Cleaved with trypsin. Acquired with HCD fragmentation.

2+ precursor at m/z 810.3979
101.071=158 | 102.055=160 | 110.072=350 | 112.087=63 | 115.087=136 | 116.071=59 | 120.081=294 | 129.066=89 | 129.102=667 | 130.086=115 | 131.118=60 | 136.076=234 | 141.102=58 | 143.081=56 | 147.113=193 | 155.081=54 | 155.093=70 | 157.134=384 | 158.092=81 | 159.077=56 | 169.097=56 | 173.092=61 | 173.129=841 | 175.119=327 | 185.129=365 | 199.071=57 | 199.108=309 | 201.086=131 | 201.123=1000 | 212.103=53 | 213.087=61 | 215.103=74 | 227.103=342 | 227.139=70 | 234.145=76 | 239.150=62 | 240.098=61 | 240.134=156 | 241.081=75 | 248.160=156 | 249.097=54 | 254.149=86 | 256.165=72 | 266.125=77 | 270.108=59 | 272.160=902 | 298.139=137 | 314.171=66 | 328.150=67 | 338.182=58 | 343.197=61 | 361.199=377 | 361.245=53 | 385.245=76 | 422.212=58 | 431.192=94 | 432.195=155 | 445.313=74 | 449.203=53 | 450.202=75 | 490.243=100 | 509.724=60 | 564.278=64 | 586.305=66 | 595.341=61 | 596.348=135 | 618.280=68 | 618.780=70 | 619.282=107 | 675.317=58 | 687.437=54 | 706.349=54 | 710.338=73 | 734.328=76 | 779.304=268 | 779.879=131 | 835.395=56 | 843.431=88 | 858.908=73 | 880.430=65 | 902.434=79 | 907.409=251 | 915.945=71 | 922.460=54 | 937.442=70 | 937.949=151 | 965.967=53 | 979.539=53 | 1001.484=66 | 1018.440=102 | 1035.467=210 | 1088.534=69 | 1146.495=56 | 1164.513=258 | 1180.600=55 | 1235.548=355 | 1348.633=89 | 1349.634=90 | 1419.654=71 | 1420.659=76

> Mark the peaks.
[(101.071, "imm Q"), (102.055, "imm E"), (112.087, "imm R-NH3"), (157.134, "LA-CO internal"), (158.092, "y1-NH3"), (173.092, "AE-CO internal"), (173.129, "a2"), (175.119, "y1"), (185.129, "LA internal"), (201.086, "AE internal"), (201.123, "b2"), (254.149, "b3-H2O"), (256.165, "ALA internal"), (272.160, "b3"), (314.171, "LAE internal"), (361.199, "y2"), (385.245, "b4"), (490.243, "y3"), (509.724, "y7-NH3++"), (618.280, "y9++"), (618.780, "y9++ isotope"), (619.282, "y4"), (710.338, "y11++"), (907.409, "y6"), (1018.440, "y7-NH3"), (1035.467, "y7"), (1146.495, "y8-H2O"), (1164.513, "y8"), (1235.548, "y9"), (1348.633, "y10"), (1349.634, "y10 isotope")]

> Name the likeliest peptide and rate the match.
SLALAEQKC(cam)EEWR (firm)

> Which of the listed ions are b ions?
b2, b3 and b4.

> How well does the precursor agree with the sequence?
Against the calculated m/z of 810.3959, the error is +2.4 ppm.

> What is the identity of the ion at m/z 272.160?
The peak at m/z 272.160 is the ion b3, which here means the first 3 residues (SLA), charge 1+.

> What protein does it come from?
TRAF3-interacting JNK-activating modulator (TRAF3IP3, Q9Y228), residues 307 to 319.